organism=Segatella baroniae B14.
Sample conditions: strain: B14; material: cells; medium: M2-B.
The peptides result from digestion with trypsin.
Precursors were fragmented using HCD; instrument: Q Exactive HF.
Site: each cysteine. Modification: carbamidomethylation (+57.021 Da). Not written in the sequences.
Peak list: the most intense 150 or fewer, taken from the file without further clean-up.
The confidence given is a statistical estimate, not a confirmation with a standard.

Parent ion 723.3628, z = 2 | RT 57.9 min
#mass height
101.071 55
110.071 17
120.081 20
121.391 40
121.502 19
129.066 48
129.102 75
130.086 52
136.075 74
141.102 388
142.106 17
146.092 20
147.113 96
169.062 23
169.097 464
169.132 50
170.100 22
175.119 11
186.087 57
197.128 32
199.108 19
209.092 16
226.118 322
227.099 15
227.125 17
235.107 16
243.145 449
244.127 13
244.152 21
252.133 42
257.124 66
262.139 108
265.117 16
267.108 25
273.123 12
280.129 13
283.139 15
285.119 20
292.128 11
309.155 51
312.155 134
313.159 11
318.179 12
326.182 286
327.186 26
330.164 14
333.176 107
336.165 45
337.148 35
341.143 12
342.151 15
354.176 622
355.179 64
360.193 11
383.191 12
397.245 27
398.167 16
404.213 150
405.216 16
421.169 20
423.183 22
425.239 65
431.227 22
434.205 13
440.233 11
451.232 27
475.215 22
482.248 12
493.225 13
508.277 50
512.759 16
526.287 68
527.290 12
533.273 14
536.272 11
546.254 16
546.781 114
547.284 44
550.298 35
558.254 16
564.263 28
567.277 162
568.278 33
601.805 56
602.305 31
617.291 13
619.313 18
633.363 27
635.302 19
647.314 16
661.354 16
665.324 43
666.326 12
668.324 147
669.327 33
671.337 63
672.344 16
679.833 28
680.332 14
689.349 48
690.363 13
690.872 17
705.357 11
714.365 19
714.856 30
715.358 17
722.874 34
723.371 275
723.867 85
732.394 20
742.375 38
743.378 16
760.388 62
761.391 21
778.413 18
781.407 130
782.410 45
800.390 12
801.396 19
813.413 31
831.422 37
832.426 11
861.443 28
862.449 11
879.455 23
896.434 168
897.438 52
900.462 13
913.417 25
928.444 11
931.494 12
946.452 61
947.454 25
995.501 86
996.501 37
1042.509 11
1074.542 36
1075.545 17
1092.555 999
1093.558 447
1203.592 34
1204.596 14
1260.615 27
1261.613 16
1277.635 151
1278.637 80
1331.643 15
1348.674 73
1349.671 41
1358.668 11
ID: PAGQPVDLTYAADK (high)
Modified residues: none
Monoisotopic mass: 1444.7198 Da
Explained intensity: 76%
Cleavages seen: 13 of 13
Source protein: Probable periplasmic serine endoprotease DegP-like (htrA, D8DWJ3)
Precursor neutral mass: 1444.711 Da
Residues the ladder does not order: none
Peak identities: 147.113 y1; 262.139 y2; 333.176 y3; 404.213 y4; 567.277 y5; 668.324 y6; 781.407 y7; 896.434 y8; 995.501 y9; 1092.555 y10; 546.781 y10++; 1277.635 y12; 1348.674 y13; 169.097 b2; 226.118 b3; 354.176 b4; 451.232 b5; 550.298 b6; 665.324 b7; 778.413 b8; 879.455 b9; 1042.509 b10; 129.102 y1-H2O; 130.086 y1-NH3; 244.127 y2-H2O; 1074.542 y10-H2O; 1203.592 y11-NH3; 601.805 y11-H2O++; 1260.615 y12-NH3; 1331.643 y13-NH3; 336.165 b4-H2O; 337.148 b4-NH3; 434.205 b5-NH3; 533.273 b6-NH3; 647.314 b7-H2O; 861.443 b9-H2O; 141.102 a2; 326.182 a4; 714.365 prec-H2O++; 714.856 prec-NH3++; 129.066 int. AG; 169.132 int. PV-CO; 186.087 int. GQ; 197.128 int. PV; 235.107 int. YA; 257.124 int. AGQ; 265.117 int. TY; 283.139 int. GQP; 312.155 int. PVD; 330.164 int. DLT; 421.169 int. YAAD; 425.239 int. PVDL; 493.225 int. DLTY; 526.287 int. PVDLT; 689.349 int. PVDLTY; 101.071 imm Q; 136.075 imm Y; 142.106 a2 isotope; 170.100 b2 isotope; 313.159 int. PVD isotope; 327.186 a4 isotope; 355.179 b4 isotope; 405.216 y4 isotope; 527.290 int. PVDLT isotope; 547.284 y10++ isotope; 568.278 y5 isotope; 602.305 y11-H2O++ isotope; 666.326 b7 isotope; 669.327 y6 isotope; 715.358 prec-NH3++ isotope; 782.410 y7 isotope; 862.449 b9-H2O isotope; 897.438 y8 isotope; 996.501 y9 isotope; 1075.545 y10-H2O isotope; 1093.558 y10 isotope; 1204.596 y11-NH3 isotope; 1261.613 y12-NH3 isotope; 1278.637 y12 isotope; 1349.671 y13 isotope